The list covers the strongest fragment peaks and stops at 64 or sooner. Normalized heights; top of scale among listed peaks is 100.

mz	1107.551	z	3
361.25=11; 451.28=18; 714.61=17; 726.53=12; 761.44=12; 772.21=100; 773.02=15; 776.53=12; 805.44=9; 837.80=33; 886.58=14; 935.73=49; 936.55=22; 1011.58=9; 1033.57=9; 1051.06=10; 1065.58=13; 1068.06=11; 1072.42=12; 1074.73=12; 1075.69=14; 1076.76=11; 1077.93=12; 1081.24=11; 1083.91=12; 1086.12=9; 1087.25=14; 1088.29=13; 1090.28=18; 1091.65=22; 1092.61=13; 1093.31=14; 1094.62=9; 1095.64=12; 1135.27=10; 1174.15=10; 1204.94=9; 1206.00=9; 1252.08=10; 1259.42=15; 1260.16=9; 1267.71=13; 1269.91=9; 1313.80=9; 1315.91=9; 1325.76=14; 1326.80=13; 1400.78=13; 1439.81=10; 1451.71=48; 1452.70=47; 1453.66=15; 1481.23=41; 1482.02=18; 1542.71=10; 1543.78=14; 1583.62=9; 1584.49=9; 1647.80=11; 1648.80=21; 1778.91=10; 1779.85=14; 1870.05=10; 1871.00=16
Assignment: [TMTpro]-RPLWESGPTVDMPVPSSFNDISQDWR, fairly confident
Elemental formula: C142[13C]7H223N37[15N]2O45S; Calculated monoisotopic mass: 3319.6257 Da; Matched intensity: 40%; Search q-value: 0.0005; Neutral mass: 3319.631 Da
Assigned peaks: 361.25 (y2+), 714.61 (b10++), 726.53 (y12++), 772.21 (b11++), 837.80 (b12++), 935.73 (b14++), 1033.57 (y8+), 1259.42 (b20++), 1267.71 (y10+), 1315.91 (b21++), 1325.76 (y23++), 1451.71 (y12+), 1452.70 (y12+ iso1), 1542.71 (b11+), 1647.80 (y14+), 1778.91 (y15+), 1870.05 (b14+)

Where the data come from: The analysed material came from Homo sapiens. Sample details: strain: HEK293T; material: cultured cells; extract: AHA-labelled newly synthesized proteins, streptavidin enrichment. For digestion, trypsin was used. MS instrument: Orbitrap Fusion Lumos | fragmentation: CID. Fragment m/z values are accurate only to about 0.5.